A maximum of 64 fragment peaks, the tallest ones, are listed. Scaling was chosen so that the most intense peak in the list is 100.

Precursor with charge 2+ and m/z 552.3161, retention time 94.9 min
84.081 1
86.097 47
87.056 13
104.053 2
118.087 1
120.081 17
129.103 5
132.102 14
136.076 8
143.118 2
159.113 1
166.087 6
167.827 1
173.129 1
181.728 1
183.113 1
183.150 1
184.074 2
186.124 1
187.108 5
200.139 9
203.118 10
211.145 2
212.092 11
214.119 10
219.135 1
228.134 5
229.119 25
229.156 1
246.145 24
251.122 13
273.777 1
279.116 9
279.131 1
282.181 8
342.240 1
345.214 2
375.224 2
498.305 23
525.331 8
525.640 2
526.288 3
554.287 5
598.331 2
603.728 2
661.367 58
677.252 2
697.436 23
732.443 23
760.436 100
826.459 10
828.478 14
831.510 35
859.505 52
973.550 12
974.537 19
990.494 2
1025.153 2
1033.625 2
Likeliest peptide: FPVRFLDPL
Match confidence: weak, 45%
Alternatives: KALNAKMTNI, very weak, 20%
Measured neutral mass: 1102.618 Da
Marked peaks for the leading candidate:
mz,ion
86.097,imm L/I
120.081,imm F
132.102,y1
211.145,y2-H2O
229.156,y2
760.436,b6
859.505,y7

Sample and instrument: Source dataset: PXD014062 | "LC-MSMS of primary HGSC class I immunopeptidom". Sample origin: Homo sapiens. Survey of the MHC class I immunopeptidome of primary high-grade serous ovarian cancer tumors to find tumor-specific antigens, including those from non-exonic and aberrantly expressed sequences. Each tumor was analysed separately, with some tumors injected twice; there are no treatment or control groups. Sample details: material: ovarian tumor tissue; clinical group: high-grade serous ovarian carcinoma; extract: MHC class I immunoprecipitated peptides (W6/32). Enzyme: none (no digestion step). Mass spectrometer: Q Exactive HF.